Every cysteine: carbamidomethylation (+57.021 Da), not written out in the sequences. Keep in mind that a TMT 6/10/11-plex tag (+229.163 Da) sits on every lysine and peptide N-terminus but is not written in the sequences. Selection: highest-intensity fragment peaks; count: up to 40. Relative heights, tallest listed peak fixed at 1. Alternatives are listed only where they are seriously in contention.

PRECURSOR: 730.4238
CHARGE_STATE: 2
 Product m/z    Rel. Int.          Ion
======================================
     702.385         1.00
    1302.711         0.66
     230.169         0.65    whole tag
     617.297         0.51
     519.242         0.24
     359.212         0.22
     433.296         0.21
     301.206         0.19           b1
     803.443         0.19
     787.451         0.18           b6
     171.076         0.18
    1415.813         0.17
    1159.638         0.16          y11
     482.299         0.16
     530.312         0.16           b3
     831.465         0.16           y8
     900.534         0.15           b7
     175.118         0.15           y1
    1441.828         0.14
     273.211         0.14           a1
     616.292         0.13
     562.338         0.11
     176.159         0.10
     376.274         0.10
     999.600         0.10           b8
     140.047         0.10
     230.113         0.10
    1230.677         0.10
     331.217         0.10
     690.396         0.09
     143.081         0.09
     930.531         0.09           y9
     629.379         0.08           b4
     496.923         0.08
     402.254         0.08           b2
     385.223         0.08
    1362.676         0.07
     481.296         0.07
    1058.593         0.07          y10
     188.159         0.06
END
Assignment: ATQVTGIVTQGR (confidence 99%)
Modified residues: only the fixed ones
Calculated monoisotopic mass: 1458.8357 Da
Precursor mass error: -1.8 ppm
Cleavages seen: 8 of 11
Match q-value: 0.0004
Source protein: F5/8 type C domain-containing protein (NEMVEDRAFT_v1g105476, A7S5M8)
Taxon: Nematostella vectensis
Precursor neutral mass: 1458.833 Da

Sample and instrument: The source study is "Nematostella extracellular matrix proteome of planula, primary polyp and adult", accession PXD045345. In terms of species, the sample is from Nematostella vectensis. The sample was digested using trypsin. Spectra were acquired on Q Exactive.